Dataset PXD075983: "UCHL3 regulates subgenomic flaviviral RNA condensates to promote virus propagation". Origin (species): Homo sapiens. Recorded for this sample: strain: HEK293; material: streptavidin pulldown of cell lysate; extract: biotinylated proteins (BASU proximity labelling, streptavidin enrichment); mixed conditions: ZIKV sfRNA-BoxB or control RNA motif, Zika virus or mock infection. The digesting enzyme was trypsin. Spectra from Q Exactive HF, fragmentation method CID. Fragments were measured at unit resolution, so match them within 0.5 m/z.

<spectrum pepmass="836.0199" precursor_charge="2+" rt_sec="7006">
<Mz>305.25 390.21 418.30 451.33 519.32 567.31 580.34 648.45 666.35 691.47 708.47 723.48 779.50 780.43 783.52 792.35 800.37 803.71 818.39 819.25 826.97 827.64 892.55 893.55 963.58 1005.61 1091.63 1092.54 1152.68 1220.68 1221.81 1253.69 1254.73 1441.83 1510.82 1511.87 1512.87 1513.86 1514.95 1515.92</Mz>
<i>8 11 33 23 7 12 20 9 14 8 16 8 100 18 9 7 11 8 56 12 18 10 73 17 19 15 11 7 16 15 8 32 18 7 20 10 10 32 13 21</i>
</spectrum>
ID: (tmtpro)-ITFLIAQEK(tmtpro)
Reliability: 0.99
Modified residues: a TMTpro tag on the N-terminus and a TMTpro tag on K9; Chemical formula: C66[13C]14H133N13[15N]4O20; Precursor error: -0.7 ppm; Share of listed intensity explained: 64%; Bonds covered: 7 of 8; Protein's organism: Homo sapiens; Precursor neutral mass: 1670.025 Da; Order not fixed by the main ion series: I5-A6
Fragment assignments: 390.21 a1 or y4 2+ | 418.30 b1 | 451.33 y1 | 519.32 b2 | 580.34 y2 | 648.45 b3-H2O | 666.35 b3 | 691.47 y3-NH3 | 708.47 y3 | 779.50 y4 or b4 | 826.97 p-H2O 2+ | 892.55 y5 | 893.55 y5 13C | 963.58 b6 | 1005.61 y6 | 1091.63 b7 | 1092.54 b7 13C | 1152.68 y7 | 1220.68 b8 | 1221.81 b8 13C | 1253.69 y8 | 1254.73 y8 13C